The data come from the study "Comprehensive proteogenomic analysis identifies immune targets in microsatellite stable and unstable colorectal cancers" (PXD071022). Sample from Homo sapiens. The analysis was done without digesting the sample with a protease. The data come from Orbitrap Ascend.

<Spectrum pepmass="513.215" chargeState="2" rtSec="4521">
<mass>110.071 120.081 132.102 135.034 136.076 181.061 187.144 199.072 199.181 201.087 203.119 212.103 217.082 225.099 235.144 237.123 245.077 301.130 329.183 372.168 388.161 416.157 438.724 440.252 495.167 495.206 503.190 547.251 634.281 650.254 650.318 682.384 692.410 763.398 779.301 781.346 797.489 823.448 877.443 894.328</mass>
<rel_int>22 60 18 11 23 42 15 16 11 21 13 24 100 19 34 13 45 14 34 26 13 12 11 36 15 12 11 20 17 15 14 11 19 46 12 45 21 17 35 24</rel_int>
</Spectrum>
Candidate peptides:
1) DEFSHYDL	99%
PTMs: none
Calculated mass: 1024.4138 Da
Explained intensity: 46%
Bond coverage: 5 of 7
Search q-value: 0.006
Residues whose order the peaks leave open: D1-E2, H5-Y6
Peak annotations:
a2	217.082
immonium F	120.081
y6	781.346
b2	245.077
FSH internal	372.168
b7	894.328
immonium Y	136.076
immonium H	110.071
y4	547.251
y1	132.102
y5	634.281
SHY internal	388.161
b6	779.301
HYD internal	416.157
SHYD internal	503.190